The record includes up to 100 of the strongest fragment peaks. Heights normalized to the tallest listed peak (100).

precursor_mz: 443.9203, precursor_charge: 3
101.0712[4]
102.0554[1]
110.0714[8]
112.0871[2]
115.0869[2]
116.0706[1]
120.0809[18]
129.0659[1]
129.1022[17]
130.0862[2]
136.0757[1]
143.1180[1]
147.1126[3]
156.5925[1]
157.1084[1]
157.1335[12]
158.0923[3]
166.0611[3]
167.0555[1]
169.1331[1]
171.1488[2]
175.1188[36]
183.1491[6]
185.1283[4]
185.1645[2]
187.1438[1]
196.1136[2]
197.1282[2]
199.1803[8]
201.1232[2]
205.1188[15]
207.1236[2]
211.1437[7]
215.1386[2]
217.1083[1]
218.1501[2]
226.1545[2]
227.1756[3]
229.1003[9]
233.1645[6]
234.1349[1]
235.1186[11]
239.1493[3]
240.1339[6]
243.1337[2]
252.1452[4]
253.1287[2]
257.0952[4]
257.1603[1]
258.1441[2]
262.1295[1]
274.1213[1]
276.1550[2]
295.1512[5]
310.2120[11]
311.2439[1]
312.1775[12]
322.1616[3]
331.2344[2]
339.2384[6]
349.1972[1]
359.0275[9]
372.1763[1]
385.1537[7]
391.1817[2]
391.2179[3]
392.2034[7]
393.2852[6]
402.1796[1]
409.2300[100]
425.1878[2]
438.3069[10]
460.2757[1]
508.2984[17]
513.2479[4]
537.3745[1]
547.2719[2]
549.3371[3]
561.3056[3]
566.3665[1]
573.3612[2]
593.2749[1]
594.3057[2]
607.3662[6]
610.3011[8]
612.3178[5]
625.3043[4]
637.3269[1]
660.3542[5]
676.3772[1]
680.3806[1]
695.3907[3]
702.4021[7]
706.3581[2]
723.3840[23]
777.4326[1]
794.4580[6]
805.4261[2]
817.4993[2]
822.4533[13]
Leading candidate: C(pyrocam)LQKPLVVPHR, fair
Precursor neutral mass: 1328.739 Da
Ions assigned:
- y3, 409.2300
- y1, 175.1188
- b6, 723.3840
- y4, 508.2984
- y3++, 205.1188
- b7, 822.4533
- y2, 312.1775
- internal PLV, 310.2120
- internal PH, 235.1186
- internal KPLV, 438.3069
- a2, 229.1003
- b5, 610.3011
- immonium H, 110.0714
- internal PL, 211.1437
- y3-NH3, 392.2034
- b3, 385.1537
- internal PL-CO, 183.1491
- y5, 607.3662
- internal KPL, 339.2384
- a7, 794.4580
- y2-NH3, 295.1512
- immonium Q, 101.0712
- b2, 257.0952
- b4, 513.2479
- y1-NH3, 158.0923
- a6, 695.3907
- y3-H2O, 391.2179
- b6-NH3, 706.3581
- y7, 817.4993
- internal VP, 197.1282
- internal PH-CO, 207.1236
- internal KP, 226.1545
- b7-NH3, 805.4261
- immonium R-NH3, 112.0871
- y2++, 156.5925
- internal QK, 257.1603
- y1-H2O, 157.1084
- internal VP-CO, 169.1331
- b5-NH3, 593.2749

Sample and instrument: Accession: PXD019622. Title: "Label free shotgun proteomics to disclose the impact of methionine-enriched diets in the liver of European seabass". Source species: Dicentrarchus labrax. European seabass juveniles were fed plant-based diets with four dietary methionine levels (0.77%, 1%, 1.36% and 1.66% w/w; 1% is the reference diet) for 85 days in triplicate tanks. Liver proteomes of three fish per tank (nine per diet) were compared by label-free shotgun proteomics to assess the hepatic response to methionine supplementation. Conditions of this sample: material: liver; time: 85 days of feeding. The digesting enzyme was trypsin. Mass spectrometer used: Q Exactive.